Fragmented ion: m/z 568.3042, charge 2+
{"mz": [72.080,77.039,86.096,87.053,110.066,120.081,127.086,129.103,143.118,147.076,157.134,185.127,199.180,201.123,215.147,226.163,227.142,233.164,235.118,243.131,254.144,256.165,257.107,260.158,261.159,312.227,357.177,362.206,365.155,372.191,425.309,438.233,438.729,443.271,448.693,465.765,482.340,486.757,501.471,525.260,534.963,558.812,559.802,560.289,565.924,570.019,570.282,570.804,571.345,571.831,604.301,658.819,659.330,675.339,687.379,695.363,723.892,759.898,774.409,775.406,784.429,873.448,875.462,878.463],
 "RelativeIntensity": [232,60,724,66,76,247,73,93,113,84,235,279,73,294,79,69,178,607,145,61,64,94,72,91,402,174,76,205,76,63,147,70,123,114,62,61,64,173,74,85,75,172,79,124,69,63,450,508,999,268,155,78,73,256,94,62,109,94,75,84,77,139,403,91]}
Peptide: FITVANVESR
ID confidence: 0.90
Competing matches: none found
PTMs: none; Molecular formula: C50H82N14O16; Error: -8.3 ppm; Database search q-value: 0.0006; Protein match: Glycine--tRNA ligase beta subunit (glyS, Q88RR9); Protein positions: 296-305; Measured neutral mass: 1134.594 Da
Interpreted peaks: 86.096 (imm L/I), 233.164 (a2), 875.462 (y8), 261.159 (b2), 675.339 (y6), 120.081 (imm F), 72.080 (imm V), 362.206 (b3), 604.301 (y5), 774.409 (y7), 438.233 (y8(2+))

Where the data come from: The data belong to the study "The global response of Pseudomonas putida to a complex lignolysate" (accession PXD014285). The sample was obtained from Pseudomonas putida KT2440. The sample: strain: KT2440; material: cell pellet; time: 10 hours. Proteins were proteolysed with trypsin. MS used: 6550 iFunnel Q-TOF LC/MS.